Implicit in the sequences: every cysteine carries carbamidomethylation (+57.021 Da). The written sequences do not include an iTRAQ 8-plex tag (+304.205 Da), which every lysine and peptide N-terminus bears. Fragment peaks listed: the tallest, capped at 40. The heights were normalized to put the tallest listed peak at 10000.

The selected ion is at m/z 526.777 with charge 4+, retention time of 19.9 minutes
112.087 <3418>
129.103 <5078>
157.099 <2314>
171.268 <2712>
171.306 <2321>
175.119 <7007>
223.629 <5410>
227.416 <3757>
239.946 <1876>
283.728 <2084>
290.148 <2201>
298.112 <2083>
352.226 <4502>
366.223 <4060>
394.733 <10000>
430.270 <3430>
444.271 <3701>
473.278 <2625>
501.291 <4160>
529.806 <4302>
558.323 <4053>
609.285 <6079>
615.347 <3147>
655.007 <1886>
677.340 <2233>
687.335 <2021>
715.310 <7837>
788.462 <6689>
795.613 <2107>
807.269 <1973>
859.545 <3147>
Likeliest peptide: RGGGVGVGGGGTGVGGGDRDR - 0.90
Modifications: only the fixed ones; Chemical formula: C76[13C]7H142N33[15N]O30; Calculated monoisotopic mass: 2103.0836 Da; Matched intensity: 69%; Source protein: OTU domain-containing protein 5 (OTUD5, A0A452FX34); Protein positions: 32-52; Taxon: Capra hircus; Observed mass: 2103.079 Da
Ion assignments:
112.087 <3418> R-17 immonium
129.103 <5078> internal GV-28
157.099 <2314> internal GV
171.268 <2712> ?
171.306 <2321> ?
175.119 <7007> y(1)
223.629 <5410> y(3)^2
227.416 <3757> ?
239.946 <1876> ?
283.728 <2084> ?
290.148 <2201> y(2)
298.112 <2083> ?
352.226 <4502> ?
366.223 <4060> b(5)^2
394.733 <10000> b(6)^2
430.270 <3430> ?
444.271 <3701> b(7)^2
473.278 <2625> ?
501.291 <4160> b(9)^2
529.806 <4302> b(10)^2
558.323 <4053> b(11)^2
609.285 <6079> y(14)^2
615.347 <3147> b(4)-17
655.007 <1886> ?
677.340 <2233> ?
687.335 <2021> y(16)^2
715.310 <7837> y(7)-17
788.462 <6689> b(6)
795.613 <2107> ?
807.269 <1973> ?
859.545 <3147> ?

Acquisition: Organism of origin: Capra hircus. Experimental condition: strain: Anhui white goat; material: ovary; itraq mix: prepubertal and pubertal ovaries. Digestion protease: trypsin. The instrument in this experiment was Q Exactive HF.